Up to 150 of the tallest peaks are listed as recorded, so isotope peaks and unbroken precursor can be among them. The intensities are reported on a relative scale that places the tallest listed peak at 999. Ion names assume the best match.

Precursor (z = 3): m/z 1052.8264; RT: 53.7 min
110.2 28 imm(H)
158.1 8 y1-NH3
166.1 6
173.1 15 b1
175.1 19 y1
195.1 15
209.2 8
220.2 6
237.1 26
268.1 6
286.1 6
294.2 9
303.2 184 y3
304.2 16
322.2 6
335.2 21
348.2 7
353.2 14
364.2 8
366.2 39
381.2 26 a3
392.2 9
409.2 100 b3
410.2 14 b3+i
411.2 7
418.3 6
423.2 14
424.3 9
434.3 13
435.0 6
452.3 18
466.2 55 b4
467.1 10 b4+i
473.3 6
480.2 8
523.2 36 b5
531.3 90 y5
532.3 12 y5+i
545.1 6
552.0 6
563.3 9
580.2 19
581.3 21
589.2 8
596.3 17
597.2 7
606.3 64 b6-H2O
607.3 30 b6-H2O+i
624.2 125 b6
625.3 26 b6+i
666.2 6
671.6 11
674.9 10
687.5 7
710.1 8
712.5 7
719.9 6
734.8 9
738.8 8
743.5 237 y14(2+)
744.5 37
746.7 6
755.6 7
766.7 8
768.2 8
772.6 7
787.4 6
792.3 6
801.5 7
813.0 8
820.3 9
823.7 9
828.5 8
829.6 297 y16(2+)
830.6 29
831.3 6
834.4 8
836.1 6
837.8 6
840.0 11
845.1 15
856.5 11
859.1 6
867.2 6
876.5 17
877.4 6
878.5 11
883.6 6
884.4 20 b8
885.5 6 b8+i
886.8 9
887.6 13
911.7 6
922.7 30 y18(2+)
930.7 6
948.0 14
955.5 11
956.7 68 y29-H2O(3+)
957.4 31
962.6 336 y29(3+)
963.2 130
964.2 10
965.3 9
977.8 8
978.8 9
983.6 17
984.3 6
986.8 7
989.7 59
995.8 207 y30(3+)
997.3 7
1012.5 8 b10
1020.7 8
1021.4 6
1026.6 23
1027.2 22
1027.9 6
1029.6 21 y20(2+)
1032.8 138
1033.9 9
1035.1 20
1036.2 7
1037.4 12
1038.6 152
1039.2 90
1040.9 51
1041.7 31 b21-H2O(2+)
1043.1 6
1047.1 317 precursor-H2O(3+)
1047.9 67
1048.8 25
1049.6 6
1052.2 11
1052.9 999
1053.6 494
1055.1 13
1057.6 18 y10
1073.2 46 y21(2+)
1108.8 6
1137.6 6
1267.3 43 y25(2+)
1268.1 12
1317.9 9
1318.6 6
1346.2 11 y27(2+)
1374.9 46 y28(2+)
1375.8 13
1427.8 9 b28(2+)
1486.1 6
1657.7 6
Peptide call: (carb)-EVHGGTPYGASTLADGDGSRQPSQVDLDGAR
Assignment confidence: 0.75
Alternative assignments: none found

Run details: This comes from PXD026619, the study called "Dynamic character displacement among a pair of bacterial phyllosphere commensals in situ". Organisms in this study: Rhizobium sp. Leaf68 and Sphingomonas sp. Leaf257. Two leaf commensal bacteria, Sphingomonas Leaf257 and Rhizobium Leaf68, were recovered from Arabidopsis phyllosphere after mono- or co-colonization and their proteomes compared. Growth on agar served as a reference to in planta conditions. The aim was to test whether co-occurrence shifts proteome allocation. The digestion used trypsin. MS/MS on Orbitrap Fusion, fragmentation by HCD. Fragment m/z values are accurate only to about 0.5.